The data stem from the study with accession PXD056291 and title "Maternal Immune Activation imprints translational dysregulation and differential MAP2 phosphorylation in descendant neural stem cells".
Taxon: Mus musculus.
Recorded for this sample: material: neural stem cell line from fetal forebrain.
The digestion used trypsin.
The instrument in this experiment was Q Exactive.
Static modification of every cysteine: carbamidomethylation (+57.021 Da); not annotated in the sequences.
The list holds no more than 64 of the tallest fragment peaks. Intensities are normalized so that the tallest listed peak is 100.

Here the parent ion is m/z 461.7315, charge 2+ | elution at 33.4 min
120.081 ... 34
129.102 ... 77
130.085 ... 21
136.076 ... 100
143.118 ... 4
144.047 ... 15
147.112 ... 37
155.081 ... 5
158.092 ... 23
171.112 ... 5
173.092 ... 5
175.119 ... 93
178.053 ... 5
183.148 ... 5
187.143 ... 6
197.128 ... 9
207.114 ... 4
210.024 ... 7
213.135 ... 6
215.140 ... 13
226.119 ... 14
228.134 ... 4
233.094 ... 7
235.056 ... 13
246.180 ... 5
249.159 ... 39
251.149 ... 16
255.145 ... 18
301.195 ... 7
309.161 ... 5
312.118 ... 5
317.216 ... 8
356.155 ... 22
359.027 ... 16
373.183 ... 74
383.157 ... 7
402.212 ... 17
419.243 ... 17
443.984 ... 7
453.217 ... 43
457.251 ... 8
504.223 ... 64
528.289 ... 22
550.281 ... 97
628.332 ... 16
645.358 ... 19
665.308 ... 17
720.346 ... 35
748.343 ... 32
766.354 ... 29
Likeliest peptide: RTDMPFR
Confidence: 0.99
Mods: none
Chemical formula: C39H63N13O11S
Mass error: -0.7 ppm
Matched intensity: 52%
Cleavages seen: 5 of 6
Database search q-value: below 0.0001
From protein: Alpha-N-acetylgalactosaminidase (Naga, Q9QWR8)
Taxon: Mus musculus
Stretches of unproven order: P5-F6
Fragment assignments:
120.081 → Imm-F
158.092 → y1-NH3+
175.119 → y1+
356.155 → b3-NH3+
373.183 → b3+
402.212 → y3-NH3+
419.243 → y3+
453.217 → precursor-NH3++
504.223 → b4+
550.281 → y4+
665.308 → y5+
720.346 → a6+
748.343 → b6+
766.354 → y6+